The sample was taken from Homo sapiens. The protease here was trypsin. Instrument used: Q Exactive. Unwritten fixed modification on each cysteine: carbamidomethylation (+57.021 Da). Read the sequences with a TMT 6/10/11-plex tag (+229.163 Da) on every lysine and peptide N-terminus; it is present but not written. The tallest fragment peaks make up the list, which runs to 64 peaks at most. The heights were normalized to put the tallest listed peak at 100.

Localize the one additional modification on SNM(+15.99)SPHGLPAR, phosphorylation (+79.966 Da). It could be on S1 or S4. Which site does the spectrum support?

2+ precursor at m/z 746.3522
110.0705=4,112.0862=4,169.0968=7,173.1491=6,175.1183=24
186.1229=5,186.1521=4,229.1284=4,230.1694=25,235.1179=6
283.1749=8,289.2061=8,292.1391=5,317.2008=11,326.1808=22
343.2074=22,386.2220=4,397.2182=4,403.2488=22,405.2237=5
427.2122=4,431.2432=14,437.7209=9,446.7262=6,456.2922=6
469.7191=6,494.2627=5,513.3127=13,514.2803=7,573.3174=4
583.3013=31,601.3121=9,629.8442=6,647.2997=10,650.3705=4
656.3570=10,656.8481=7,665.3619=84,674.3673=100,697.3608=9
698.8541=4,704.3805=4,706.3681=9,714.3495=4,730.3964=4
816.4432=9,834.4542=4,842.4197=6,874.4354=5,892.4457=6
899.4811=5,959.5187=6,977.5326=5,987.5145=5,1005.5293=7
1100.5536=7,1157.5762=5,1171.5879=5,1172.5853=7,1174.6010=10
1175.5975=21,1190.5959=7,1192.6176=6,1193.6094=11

The site turns out to be S4: SNM(+15.99)S(+79.97)PHGLPAR. For b1 at 317.2008 and b2 at 431.2432, S4 gives a match and placement on S1 gives none.

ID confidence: very high
Annotated peaks: y1 +R (175.1183), y3 +PA (343.2074), y4 +L (456.2922), y5 +G (513.3127), y6 +H (650.3705), b1 +S (317.2008), b2 +N (431.2432), y2-NH3 (229.1284), y3-NH3 (326.1808), y7-NH3 (730.3964), y8-H3PO4 (816.4432), b3-CH4SO (514.2803), b4-H3PO4 (647.2997), b7-H3PO4++ (469.7191), a1 (289.2061), a2 (403.2488), precursor-H3PO4++ (697.3608), precursor-CH4SO++ (714.3495), int PHG (292.1391), int PHGL (405.2237), immonium H (110.0705), immonium R-NH3 (112.0862), cleaved tag (230.1694)